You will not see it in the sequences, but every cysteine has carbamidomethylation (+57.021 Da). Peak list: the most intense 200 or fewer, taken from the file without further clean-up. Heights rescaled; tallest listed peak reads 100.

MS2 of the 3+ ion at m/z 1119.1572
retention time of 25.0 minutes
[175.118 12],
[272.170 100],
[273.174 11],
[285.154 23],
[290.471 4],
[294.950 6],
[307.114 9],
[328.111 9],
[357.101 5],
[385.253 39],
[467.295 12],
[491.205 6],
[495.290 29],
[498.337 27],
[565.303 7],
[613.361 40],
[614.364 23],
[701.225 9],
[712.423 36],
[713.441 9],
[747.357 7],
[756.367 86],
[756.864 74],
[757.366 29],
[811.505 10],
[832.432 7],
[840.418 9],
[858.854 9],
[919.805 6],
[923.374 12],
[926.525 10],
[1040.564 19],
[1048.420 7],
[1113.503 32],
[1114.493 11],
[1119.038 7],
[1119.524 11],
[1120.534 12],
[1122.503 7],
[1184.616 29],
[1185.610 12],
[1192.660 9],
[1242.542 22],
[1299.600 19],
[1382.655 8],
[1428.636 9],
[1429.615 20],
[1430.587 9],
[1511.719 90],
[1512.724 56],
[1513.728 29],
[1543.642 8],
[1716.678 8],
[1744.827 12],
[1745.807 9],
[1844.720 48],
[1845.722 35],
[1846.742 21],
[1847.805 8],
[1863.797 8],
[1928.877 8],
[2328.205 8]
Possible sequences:
1. [+42.0106]-GISKHSTSGTDEGEDGDEPDDGSNDVVDLLPR 98%
Calculated monoisotopic mass: 3354.4608 Da; Matched intensity: 73%; Source protein: Cytoskeleton-associated protein 5 (CKAP5, Q14008); Precursor neutral mass: 3354.450 Da
Peak annotations: 175.118 y1, 272.170 y2, 273.174 y2 M+1, 328.111 PDD internal, 385.253 y3, 498.337 y4, 565.303 b5, 613.361 y5, 614.364 y5 M+1, 712.423 y6, 747.357 y14-H2O++, 756.367 y14++, 756.864 y14++ M+1, 757.366 y14++ M+2, 811.505 y7, 840.418 b8, 926.525 y8, 1040.564 y9, 1113.503 b11, 1184.616 y11, 1185.610 y11 M+1, 1242.542 b12, 1428.636 b14, 1511.719 y14, 1512.724 y14 M+1, 1513.728 y14 M+2, 1543.642 b15, 1844.720 b18, 1845.722 b18 M+1

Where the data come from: The sample was prepared from Homo sapiens. Conditions of this sample: run type: fraction series; strain: Jurkat; material: cell lysate; extract: ubiquitinated peptides (COFRADIC enrichment); method: Q Exactive. Digestion protease: trypsin. Which fragmentation method? HCD.